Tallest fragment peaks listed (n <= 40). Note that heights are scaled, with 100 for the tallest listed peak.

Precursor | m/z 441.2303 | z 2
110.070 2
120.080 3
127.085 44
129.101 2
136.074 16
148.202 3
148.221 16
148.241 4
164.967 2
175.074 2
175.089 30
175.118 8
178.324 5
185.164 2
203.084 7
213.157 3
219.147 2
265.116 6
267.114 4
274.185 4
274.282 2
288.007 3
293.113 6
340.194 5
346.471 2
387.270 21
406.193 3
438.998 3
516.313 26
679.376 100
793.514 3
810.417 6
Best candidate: AMYELVR 99%
Precursor neutral mass: 880.446 Da; Cleavage: one end was not made by the enzyme
What each peak is: 136.074 (Imm-Y) | 175.089 (a2) | 175.118 (y1) | 185.164 (int(LV-CO)) | 203.084 (b2) | 213.157 (int(LV)) | 265.116 (int(YE-CO)) | 274.185 (y2) | 293.113 (int(YE)) | 340.194 (y5^2+) | 387.270 (y3) | 406.193 (int(YEL)) | 516.313 (y4) | 679.376 (y5) | 810.417 (y6)

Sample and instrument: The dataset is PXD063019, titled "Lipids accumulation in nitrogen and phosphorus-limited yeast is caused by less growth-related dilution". Species in the dataset: Yarrowia lipolytica and Rhodotorula toruloides. The sample: strain: IFO0880; material: cells; method: label-free data-dependent acquisition, Orbitrap Fusion Lumos. Peptides were generated by digestion with trypsin. The data were collected using HCD fragmentation.